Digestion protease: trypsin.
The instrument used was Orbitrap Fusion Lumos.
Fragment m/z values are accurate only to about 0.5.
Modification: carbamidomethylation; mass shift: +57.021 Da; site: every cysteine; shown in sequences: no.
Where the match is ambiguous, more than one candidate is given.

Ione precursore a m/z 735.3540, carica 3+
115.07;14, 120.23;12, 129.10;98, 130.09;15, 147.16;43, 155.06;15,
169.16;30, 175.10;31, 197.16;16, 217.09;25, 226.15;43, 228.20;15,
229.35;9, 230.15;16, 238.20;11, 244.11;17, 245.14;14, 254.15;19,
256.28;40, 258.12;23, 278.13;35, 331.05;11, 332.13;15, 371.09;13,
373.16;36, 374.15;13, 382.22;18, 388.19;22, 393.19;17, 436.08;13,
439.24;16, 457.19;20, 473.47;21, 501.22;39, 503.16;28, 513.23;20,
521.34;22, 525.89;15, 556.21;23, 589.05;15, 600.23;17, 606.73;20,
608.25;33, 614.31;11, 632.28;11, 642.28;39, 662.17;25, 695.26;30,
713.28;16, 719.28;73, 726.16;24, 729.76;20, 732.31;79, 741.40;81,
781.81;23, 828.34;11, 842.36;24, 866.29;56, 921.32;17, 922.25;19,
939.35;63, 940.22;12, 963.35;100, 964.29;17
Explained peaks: 175.10 y1 +R, 503.16 y4 +EQA, 632.28 y5 +E, 719.28 y6 +S, 866.29 y7 +F, 963.35 y8 +P, 732.31 y12^2, 781.81 y13^2 +V, 608.25 y15^3 +ME, 382.22 b4, 513.23 b5 +M, 642.28 b6 +E, 741.40 b7 +V, 371.09 b7^2, 614.31 y5-H2O or a6, 964.29 y8+i
Leading candidate: KGPVMEVPCDKPFSEEQAR, 99%
Modifications: only the fixed ones; Molecular formula: C94H150N26O31S2; Error: -0.0 ppm; Share of listed intensity explained: 36%; Observed mass: 2203.040 Da; Residues whose order the peaks leave open: K1-V4, P8-K11, E16-A18